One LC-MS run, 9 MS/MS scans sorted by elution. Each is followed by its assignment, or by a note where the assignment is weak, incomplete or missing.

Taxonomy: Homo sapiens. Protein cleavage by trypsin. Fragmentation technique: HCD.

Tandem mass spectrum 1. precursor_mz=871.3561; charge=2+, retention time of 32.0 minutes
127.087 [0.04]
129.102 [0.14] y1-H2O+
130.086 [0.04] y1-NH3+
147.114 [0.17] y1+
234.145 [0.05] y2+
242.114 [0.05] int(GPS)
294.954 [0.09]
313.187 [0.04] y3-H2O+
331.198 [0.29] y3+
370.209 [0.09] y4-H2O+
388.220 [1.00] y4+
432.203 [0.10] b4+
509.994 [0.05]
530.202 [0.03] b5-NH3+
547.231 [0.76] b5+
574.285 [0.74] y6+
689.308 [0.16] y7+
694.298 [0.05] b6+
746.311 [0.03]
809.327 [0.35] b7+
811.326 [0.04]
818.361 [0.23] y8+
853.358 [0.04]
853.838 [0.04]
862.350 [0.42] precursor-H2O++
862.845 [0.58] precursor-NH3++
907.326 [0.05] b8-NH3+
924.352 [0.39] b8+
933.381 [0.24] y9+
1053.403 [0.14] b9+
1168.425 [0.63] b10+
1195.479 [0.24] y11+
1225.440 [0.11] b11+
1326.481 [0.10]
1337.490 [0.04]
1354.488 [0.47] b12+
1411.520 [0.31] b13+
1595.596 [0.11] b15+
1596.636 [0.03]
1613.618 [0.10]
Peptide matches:
1. RSGMDFDDEDGEGPSK (99%)
Elemental formula: C69H104N20O31S | Precursor error: +4.6 ppm | Explained intensity: 93% | Observed mass: 1740.698 Da | Order taken from the database: R1-M4

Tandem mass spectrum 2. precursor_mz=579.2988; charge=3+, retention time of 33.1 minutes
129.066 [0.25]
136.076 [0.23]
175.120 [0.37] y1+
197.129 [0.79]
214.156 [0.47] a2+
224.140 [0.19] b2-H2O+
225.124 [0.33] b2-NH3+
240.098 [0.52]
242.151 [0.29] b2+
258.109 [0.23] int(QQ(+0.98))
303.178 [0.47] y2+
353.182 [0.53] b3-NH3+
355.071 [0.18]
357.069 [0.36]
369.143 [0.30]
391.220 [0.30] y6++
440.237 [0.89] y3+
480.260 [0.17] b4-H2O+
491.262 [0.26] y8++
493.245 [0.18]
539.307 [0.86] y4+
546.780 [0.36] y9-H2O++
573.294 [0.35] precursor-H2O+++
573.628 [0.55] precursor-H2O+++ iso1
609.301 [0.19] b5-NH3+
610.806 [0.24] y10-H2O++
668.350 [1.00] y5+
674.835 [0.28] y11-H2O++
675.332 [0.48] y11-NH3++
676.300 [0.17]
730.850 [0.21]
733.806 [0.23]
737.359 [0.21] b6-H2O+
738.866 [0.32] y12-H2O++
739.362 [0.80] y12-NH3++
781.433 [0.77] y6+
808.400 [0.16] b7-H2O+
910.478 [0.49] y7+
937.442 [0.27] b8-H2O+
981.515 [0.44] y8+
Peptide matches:
1. QLQQQQ(+0.98)AELEVHQR (40%)
2. QLQQQ(+0.98)QAELEVHQR (40%)
3. QLQQ(+0.98)QQAELEVHQR (10%)
4. QLQ(+0.98)QQQAELEVHQR (5%)
Observed mass: 1734.875 Da

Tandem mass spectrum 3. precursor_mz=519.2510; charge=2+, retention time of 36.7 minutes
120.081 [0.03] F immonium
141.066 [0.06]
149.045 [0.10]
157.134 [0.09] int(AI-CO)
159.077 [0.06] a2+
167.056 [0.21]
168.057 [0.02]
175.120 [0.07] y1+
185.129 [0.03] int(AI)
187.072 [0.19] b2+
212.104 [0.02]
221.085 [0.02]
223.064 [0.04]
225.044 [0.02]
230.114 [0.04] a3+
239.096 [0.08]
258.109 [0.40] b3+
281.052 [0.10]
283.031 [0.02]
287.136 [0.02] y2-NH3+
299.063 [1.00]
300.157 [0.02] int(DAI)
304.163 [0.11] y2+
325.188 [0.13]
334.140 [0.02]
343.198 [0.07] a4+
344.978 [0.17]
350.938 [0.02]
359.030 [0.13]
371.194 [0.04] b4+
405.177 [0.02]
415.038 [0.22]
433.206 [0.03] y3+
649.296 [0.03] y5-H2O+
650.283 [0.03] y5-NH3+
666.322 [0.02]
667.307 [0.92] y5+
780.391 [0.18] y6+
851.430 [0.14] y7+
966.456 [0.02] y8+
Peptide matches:
1. ADAIFSQ(+0.98)ER (99%)
Elemental formula: C44H68N12O17 | Precursor error: +4.7 ppm | Explained intensity: 51% | Observed mass: 1036.487 Da | Order taken from the database: F5-S6

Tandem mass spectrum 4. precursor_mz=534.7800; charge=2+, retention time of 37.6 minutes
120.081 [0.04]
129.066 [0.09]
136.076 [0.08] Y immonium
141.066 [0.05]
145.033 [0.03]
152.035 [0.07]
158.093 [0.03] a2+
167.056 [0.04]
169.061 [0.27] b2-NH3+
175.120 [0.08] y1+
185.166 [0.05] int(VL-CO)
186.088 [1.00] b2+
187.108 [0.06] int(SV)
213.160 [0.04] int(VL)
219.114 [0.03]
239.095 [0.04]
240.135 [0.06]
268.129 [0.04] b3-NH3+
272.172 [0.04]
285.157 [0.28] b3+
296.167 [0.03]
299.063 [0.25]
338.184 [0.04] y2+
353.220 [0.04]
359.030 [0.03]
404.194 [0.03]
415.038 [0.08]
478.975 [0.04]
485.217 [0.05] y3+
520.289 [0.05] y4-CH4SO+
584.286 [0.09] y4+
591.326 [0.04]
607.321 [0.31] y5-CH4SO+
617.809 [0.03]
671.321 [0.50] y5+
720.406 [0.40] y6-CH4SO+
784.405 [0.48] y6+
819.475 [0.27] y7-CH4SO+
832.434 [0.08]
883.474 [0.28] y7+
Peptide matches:
1. GQVLSVM(+15.99)YR (99%)
Elemental formula: C46H77N13O14S | Precursor error: +1.9 ppm | Explained intensity: 80% | Observed mass: 1067.545 Da | Order taken from the database: G1-Q2

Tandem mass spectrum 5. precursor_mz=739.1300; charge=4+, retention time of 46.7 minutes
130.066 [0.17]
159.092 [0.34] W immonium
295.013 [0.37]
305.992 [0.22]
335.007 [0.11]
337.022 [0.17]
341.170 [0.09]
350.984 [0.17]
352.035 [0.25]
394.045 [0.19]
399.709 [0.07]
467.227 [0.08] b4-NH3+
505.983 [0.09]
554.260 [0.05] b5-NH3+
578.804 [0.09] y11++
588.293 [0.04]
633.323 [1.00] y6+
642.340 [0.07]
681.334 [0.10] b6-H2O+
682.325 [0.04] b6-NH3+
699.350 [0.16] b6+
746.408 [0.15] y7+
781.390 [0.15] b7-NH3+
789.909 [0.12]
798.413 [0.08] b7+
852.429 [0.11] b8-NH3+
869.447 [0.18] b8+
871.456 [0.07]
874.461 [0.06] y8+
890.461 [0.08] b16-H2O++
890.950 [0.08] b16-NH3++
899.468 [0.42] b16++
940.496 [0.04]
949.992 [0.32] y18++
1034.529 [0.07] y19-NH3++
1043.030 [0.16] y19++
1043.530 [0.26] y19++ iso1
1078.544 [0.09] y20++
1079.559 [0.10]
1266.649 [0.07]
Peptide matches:
1. QLNQSQVAWTGSRPPFPGQQIPSQSSK (90%)
Elemental formula: C129H201N39O41 | Precursor error: +2.3 ppm | Explained intensity: 63% | Observed mass: 2952.491 Da | Order taken from the database: Q1-Q6, T10-F16, P17-Q19, P22-K27

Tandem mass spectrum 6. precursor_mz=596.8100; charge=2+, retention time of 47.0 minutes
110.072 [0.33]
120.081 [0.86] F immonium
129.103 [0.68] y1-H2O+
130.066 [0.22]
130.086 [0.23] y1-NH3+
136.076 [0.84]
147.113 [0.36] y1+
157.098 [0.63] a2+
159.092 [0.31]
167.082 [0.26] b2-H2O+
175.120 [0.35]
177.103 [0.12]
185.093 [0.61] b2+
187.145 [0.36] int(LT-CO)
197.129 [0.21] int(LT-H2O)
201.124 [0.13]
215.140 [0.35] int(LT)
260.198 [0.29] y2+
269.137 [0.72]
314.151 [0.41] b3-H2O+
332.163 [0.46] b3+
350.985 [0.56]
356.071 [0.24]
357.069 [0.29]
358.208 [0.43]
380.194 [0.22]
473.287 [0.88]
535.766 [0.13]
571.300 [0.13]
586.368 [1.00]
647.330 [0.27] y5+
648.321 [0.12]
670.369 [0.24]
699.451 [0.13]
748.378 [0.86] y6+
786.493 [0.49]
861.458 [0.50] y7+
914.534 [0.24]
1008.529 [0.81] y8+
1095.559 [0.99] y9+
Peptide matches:
1. PSFLTEQ(+0.98)ELK (99%)
Elemental formula: C54H85N11O19 | Precursor error: +2.6 ppm | Explained intensity: 53% | Observed mass: 1191.605 Da | Order taken from the database: E6-E8

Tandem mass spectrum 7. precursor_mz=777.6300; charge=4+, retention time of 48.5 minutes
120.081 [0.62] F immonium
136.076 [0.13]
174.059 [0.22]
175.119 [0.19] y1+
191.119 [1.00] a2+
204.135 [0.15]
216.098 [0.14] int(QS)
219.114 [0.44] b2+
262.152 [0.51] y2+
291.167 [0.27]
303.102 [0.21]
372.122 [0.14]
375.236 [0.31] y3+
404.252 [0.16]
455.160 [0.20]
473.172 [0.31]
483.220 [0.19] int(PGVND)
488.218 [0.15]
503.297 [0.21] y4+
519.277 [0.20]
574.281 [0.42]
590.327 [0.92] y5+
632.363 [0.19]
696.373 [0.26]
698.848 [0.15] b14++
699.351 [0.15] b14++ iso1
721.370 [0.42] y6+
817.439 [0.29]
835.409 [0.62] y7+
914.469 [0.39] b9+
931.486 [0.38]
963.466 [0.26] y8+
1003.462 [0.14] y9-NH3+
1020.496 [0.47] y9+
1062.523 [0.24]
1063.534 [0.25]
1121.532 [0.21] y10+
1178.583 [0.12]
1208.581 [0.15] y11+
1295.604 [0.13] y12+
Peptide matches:
1. AFSSSVVHVPGVNDIQSSSSTGQNMSQISR selected as M+1 (85%)
Elemental formula: C128H208N40O48S | Explained intensity: 64% | Observed mass: 3106.491 Da (M+1 peak) | Order taken from the database: A1-F2, S3-V9, P10-D14, I15-S18

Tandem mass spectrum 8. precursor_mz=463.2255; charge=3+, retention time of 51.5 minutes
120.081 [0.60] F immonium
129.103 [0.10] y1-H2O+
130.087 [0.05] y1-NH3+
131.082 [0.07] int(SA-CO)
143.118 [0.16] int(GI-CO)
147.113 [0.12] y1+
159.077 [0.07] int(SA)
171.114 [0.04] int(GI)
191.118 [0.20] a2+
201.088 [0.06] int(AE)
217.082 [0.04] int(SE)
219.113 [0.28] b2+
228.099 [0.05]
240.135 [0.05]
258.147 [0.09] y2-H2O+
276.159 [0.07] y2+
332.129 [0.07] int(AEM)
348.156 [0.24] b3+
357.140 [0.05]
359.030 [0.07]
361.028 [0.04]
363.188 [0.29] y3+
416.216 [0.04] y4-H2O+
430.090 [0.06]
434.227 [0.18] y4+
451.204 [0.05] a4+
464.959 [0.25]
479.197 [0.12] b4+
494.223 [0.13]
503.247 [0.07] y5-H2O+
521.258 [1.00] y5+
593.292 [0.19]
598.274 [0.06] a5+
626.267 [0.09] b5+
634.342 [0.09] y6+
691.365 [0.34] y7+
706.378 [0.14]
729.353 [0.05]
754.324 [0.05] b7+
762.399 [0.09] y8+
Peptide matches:
1. FAEMFAGISASEK (99%)
Elemental formula: C62H94N14O20S | Precursor error: +4.1 ppm | Explained intensity: 81% | Observed mass: 1386.655 Da | Order taken from the database: F1-A2

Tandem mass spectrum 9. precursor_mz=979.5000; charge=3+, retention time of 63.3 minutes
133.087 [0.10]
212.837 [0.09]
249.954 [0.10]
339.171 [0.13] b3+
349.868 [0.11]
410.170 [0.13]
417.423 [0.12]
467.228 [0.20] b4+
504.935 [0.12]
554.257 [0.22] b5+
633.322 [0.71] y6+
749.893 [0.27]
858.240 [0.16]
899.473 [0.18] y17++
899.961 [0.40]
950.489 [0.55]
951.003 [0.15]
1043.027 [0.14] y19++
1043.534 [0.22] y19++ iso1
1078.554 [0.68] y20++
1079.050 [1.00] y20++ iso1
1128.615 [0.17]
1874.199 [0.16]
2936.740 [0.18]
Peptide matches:
1. (-17.03)-QLNQSQVAWTGSRPPFPGQQIPSQSSK (90%)
Elemental formula: C129H198N38O41 | Precursor error: +7.0 ppm | Explained intensity: 55% | Observed mass: 2935.478 Da | Order taken from the database: Q1-N3, Q6-V7, W9-T10, G11-I21, P22-K27